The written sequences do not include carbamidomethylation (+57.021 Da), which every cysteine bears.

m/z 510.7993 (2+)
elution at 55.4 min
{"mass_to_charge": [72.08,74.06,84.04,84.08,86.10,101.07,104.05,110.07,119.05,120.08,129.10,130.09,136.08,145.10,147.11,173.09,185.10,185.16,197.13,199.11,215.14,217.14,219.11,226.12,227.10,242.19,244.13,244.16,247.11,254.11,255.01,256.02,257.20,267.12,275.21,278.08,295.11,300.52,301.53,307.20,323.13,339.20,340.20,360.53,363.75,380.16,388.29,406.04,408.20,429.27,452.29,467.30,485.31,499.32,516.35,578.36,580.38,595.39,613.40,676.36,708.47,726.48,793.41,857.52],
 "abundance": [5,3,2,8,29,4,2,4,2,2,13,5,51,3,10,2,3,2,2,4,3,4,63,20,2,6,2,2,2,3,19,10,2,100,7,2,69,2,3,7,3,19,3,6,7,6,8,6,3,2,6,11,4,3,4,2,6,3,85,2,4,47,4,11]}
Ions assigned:
147.11 y1 +K
275.21 y2 +K
388.29 y3 +L
516.35 y4 +Q
613.40 y5 +P
307.20 y5²⁺
726.48 y6 +L
363.75 y6²⁺
857.52 y7 +M
429.27 y7²⁺
295.11 b2 +YM
408.20 b3 +L
129.10 y1-H2O
130.09 y1-NH3
257.20 y2-H2O
499.32 y4-NH3
267.12 a2
226.12 internal PQ
242.19 internal LK
339.20 internal LPQ
452.29 internal LPQL
467.30 internal PQLK
84.04 immonium Q-NH3
84.08 immonium K-NH3
86.10 immonium L/I
101.07 immonium Q
104.05 immonium M
136.08 immonium Y
Ranked matches:
* YMLPQLKK (99%)
Precursor error: +0.3 ppm
Matched intensity: 73%
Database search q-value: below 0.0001
Protein match: PTS system lichenan-specific transporter subunit IIB (BATR1942_17250, A0ABN3ZEJ8)
Observed mass: 1019.584 Da

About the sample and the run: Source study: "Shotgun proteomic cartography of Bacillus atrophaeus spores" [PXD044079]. The material is from Bacillus atrophaeus ATCC 9372. Experimental condition: strain: ATCC 9372; material: spores; extract: SDS-PAGE single band, trypsin digest. Enzymatic digestion was performed using trypsin. Acquired on Q Exactive HF.